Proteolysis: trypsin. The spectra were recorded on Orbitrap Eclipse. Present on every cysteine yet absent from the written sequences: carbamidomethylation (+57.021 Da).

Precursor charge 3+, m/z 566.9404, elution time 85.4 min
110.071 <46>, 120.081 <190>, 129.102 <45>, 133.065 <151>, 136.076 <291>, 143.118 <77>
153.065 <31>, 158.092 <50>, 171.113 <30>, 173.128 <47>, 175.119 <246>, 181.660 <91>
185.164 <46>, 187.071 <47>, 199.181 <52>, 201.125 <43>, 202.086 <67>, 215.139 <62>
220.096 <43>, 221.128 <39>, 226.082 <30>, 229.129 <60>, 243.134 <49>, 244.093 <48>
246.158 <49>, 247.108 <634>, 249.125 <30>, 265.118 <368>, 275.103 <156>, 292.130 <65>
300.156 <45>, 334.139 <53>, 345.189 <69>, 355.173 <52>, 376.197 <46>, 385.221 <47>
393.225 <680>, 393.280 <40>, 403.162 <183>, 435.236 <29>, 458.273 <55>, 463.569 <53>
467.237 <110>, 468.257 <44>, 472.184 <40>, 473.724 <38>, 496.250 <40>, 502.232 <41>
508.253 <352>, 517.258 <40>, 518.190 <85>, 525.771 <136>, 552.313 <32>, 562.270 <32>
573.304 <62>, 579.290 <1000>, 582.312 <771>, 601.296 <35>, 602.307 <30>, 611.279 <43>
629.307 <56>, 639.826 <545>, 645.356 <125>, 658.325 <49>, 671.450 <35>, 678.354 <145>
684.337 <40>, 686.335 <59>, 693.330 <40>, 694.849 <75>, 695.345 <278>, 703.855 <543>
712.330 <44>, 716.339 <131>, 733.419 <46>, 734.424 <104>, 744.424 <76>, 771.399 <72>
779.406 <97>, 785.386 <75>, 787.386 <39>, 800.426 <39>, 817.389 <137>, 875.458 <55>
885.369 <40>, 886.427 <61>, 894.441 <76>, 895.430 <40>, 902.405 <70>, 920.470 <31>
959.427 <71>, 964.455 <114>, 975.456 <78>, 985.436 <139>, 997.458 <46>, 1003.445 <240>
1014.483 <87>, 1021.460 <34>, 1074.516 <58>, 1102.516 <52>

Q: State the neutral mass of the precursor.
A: Taking the proton mass 1.00728 off the m/z and then multiplying by 3 gives 1697.799 Da.

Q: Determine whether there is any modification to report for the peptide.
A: No modifications to list.

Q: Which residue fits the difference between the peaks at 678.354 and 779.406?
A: For a gap of 101.052, the match is threonine (T), with residue mass 101.048.

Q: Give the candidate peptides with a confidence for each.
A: EYQDLRDTVADFAR [99%]

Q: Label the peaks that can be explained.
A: immonium F (120.08), immonium Y (136.08), y1-NH3+ (158.09), int TV-CO (173.13), y1+ (175.12), int AD (187.07), int TV (201.13), y2-NH3+ (229.13), int QD (244.09), y2+ (246.16), a2+ (265.12), b2-H2O+ (275.10), int YQ (292.13), int ADF (334.14), y3-NH3+ (376.20), int DLR (385.22), y3+ (393.23), b3-H2O+ (403.16), b8-H2O++ (502.23), y4+ (508.25), y9-NH3++ (517.26), b4-H2O+ (518.19), y9++ (525.77), y10-H2O++ (573.30), y5+ (579.29), y10++ (582.31), y11++ (639.83), y6+ (678.35), y12-H2O++ (694.85), y12-NH3++ (695.35), y12++ (703.86), y7+ (779.41), y13++ (785.39), y8+ (894.44), b7-H2O+ (902.41), b8-H2O+ (1003.45), b8+ (1021.46), b9-H2O+ (1102.52)
Probable second peptide in the scan: GIFTSSFGYR, 2+, precursor 567.78. Ions: b2+ (171.11), y5+ (629.31), y6+ (716.34), y7+ (817.39), y8+ (964.46)